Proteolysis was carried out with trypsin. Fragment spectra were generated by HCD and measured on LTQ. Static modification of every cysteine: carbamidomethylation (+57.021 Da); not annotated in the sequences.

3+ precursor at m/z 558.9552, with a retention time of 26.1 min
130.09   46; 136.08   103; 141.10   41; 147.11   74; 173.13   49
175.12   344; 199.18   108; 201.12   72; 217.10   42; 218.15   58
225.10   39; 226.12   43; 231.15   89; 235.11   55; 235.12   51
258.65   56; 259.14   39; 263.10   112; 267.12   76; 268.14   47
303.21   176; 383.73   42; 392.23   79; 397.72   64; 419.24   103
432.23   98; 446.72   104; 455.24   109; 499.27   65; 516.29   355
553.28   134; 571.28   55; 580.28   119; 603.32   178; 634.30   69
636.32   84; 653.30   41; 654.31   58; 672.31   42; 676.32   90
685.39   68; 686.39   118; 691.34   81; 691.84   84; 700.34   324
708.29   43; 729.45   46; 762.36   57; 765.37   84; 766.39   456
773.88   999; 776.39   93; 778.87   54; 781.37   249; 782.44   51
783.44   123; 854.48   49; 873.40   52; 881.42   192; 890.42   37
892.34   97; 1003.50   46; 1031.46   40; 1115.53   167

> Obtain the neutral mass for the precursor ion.
It comes to 1673.844 Da, via (m/z − 1.00728) × 3.

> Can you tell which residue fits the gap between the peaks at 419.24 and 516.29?
The observed gap, 97.05, agrees with the residue mass of proline (P), 97.05.

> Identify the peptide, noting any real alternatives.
{"KFQRPHDYSPPFR": 0.99}

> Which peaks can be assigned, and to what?
m/z 175.12: y1 +R
m/z 419.24: y3 +PF
m/z 516.29: y4 +P
m/z 258.65: y4^2+
m/z 603.32: y5 +S
m/z 766.39: y6 +Y
m/z 881.42: y7 +D
m/z 1115.53: y9 +PH
m/z 636.32: y10^2+ +R
m/z 700.34: y11^2+ +Q
m/z 773.88: y12^2+ +F
m/z 397.72: b6^2+
m/z 455.24: b7^2+ +D
m/z 580.28: b9^2+ +YS
m/z 499.27: y4-NH3
m/z 691.34: y11-H2O^2+
m/z 691.84: y11-NH3^2+
m/z 765.37: y12-NH3^2+
m/z 259.14: b2-NH3
m/z 446.72: b7-NH3^2+
m/z 571.28: b9-H2O^2+
m/z 553.28: p-NH3^3+
m/z 235.12: internal PH
m/z 432.23: internal FQR
m/z 136.08: immonium Y

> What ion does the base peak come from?
The peak at m/z 773.88 belongs to y12^2+, i.e. the last 12 residues (FQRPHDYSPPFR), charge 2+.